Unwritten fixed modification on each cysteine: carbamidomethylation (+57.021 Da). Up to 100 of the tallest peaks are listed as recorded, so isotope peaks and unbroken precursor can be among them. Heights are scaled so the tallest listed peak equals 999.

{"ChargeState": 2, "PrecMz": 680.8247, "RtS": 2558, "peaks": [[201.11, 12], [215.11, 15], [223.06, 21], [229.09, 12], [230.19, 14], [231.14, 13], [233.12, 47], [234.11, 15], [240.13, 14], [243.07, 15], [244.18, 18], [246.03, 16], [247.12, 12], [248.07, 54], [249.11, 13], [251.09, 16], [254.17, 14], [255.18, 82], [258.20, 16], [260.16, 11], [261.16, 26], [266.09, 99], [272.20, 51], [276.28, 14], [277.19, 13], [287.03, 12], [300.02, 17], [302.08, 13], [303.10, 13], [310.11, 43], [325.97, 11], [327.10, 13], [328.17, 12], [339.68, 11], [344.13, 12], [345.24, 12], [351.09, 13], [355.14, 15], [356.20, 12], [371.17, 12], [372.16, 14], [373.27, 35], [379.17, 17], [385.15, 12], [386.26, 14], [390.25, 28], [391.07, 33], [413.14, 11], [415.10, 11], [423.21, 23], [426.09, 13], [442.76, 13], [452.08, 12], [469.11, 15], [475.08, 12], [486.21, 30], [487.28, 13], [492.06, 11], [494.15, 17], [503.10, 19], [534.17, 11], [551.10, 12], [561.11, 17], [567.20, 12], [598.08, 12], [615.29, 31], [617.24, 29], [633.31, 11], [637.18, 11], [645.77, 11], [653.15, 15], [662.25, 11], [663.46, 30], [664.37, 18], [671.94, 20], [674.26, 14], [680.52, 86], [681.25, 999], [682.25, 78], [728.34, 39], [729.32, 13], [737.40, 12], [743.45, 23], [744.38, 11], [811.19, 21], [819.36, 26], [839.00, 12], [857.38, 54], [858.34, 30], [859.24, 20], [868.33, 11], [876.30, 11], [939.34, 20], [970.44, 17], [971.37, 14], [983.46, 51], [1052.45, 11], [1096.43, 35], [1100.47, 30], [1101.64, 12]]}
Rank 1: DDCIELELTPR
Confidence: 80%
Alternative assignments: DDCLELELTPR [20%]
Mass alone cannot separate the I and L versions.
Neutral mass: 1359.635 Da
Annotated peaks, taking the likeliest candidate:
y2: 272.20
y3-H2O: 355.14
y3: 373.27
b3: 391.07
y4: 486.21
y4 isotope: 487.28
y5: 615.29
parent-H2O(2+): 671.94
y6: 728.34
y6 isotope: 729.32
y7: 857.38
y7 isotope: 858.34

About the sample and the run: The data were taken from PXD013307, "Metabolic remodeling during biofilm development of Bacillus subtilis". The sample under study is from Bacillus subtilis subsp. subtilis NCIB 3610 = ATCC 6051 = DSM 10. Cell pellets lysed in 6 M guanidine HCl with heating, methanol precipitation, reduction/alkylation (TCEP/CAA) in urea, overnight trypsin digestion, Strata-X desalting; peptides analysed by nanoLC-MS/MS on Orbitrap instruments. Conditions of this sample: strain: NCIB 3610; material: pellicle biofilm cells; time: 32 h. Digestion of the proteins employed trypsin. Peptides were fragmented with HCD. Low-resolution MS/MS; allow 0.5 m/z on fragment masses.